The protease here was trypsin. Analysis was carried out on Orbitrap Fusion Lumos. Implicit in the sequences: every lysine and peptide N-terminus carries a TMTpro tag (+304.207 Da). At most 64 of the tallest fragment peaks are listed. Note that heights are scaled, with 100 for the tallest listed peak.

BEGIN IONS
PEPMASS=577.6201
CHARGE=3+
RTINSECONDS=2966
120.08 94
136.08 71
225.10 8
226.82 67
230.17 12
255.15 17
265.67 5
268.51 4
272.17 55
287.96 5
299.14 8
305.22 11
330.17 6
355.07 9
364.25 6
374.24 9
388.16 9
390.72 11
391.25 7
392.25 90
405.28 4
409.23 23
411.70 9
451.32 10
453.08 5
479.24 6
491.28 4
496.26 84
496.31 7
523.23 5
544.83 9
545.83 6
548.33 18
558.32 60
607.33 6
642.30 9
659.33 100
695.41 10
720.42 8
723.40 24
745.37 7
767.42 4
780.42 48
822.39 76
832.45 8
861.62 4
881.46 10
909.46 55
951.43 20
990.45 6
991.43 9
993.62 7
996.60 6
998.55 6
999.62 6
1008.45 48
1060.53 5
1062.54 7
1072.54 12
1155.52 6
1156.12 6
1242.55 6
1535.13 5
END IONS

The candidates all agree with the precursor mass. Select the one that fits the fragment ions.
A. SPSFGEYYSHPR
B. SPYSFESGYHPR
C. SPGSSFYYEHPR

A. Matched b and y ion counts: 16 for A, 4 for B and 4 for C.

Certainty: almost certain, 99%
Annotation: y2 +PR 272.17, y3 +H 409.23, y4 +S 496.26, y5 +Y 659.33, y5++ 330.17, y6 +Y 822.39, y6++ 411.70, y7 +E 951.43, y8 +G 1008.45, y9 +F 1155.52, y10 +S 1242.55, b1 +S 392.25, b4 +PSF 723.40, b5 +G 780.42, b6 +E 909.46, b7 +Y 1072.54, y2-NH3 255.15, y4-NH3 479.24, y5-NH3 642.30, y8-H2O 990.45, y8-NH3 991.43, b3-H2O 558.32, a1 364.25, a3 548.33, a4 695.41, a6 881.46, internal SH 225.10, internal YSH 388.16, immonium F 120.08, immonium Y 136.08, cleaved tag 305.22